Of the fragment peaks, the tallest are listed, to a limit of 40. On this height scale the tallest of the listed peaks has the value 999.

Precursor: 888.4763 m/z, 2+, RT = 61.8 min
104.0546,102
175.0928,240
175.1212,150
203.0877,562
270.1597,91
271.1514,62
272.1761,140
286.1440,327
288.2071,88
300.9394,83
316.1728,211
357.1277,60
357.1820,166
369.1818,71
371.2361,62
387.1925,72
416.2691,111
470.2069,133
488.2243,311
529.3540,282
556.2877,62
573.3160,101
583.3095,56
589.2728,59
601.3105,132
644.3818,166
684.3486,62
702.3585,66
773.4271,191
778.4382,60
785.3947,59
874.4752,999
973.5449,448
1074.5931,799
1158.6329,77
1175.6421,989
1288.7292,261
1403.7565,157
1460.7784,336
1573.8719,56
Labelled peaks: 175.1212 y1 +R | 288.2071 y2 +I | 416.2691 y3 +Q | 529.3540 y4 +L | 644.3818 y5 +D | 773.4271 y6 +E | 874.4752 y7 +T | 973.5449 y8 +V | 1074.5931 y9 +T | 1175.6421 y10 +T | 1288.7292 y11 +L | 1403.7565 y12 +D | 1460.7784 y13 +G | 1573.8719 y14 +L | 203.0877 b2 +MA | 316.1728 b3 +L | 488.2243 b5 +GD | 601.3105 b6 +L | 702.3585 b7 +T | 778.4382 y14-H2O²⁺ | 684.3486 b7-H2O | 785.3947 b8-H2O | 175.0928 a2 | 573.3160 a6 | 286.1440 int. LGD | 357.1820 int. DLQ | 387.1925 int. GDLT | 104.0546 imm(M)
Assignment: MALGDLTTVTEDLQIR
Est. probability: 99%
Could also be: nothing close
Chemical formula: C75H130N20O27S
Calculated mass: 1774.9135 Da
Mass error: +13.8 ppm
Cleavages seen: 14 of 15
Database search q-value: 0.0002
Protein's organism: Brochothrix thermosphacta
Measured neutral mass: 1774.938 Da
Residues whose order the peaks leave open: M1-A2

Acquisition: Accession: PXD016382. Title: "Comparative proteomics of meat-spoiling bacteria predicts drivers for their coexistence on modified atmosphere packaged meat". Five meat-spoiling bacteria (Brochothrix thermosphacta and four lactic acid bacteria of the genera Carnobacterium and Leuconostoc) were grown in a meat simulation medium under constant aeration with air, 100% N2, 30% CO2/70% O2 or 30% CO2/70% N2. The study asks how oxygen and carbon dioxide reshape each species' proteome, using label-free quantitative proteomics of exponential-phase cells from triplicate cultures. Conditions of this sample: material: bacterial cells; medium: meat simulation medium; time: exponential growth phase. Digested with trypsin. Peptides were fragmented with HCD and the spectra were recorded on Q Exactive HF-X.